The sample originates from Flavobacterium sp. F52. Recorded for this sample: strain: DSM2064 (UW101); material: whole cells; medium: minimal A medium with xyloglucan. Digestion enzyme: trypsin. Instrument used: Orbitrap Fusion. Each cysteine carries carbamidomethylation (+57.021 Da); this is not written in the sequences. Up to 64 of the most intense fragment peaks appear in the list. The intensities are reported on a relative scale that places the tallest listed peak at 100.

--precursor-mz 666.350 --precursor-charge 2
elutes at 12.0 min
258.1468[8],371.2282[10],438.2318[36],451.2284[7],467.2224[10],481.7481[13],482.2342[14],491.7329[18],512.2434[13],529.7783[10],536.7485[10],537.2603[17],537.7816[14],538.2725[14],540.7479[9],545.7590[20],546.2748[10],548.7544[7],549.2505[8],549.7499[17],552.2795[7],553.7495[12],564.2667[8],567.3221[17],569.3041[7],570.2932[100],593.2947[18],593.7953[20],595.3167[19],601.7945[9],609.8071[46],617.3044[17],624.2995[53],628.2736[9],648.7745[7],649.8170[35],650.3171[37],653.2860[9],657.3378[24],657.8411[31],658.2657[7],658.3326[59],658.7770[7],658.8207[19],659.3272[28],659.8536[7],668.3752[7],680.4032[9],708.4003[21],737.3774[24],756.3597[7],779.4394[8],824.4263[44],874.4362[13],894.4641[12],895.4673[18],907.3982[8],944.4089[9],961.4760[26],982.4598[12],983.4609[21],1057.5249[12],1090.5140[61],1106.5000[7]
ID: IKESHIADYQK (prob. 0.99)
Mods: none | Theoretical neutral mass: 1330.6881 Da | Matched intensity: 44% | Backbone bonds with an ion: 10 of 10 | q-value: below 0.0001
Assigned peaks:
mz,ion
258.1468,y2-NH3
371.2282,b3
438.2318,y3
467.2224,int(ESHI)
482.2342,int(KESH)
536.7485,y9-H2O²⁺
545.7590,y9²⁺
567.3221,a5
593.2947,b10²⁺
593.7953,b10²⁺ isotope
595.3167,b5
609.8071,y10²⁺
624.2995,y5
657.3378,p-H2O²⁺
657.8411,p-NH3²⁺
680.4032,a6
708.4003,b6
737.3774,y6
779.4394,b7
874.4362,y7
894.4641,b8
961.4760,y8
1057.5249,b9
1090.5140,y9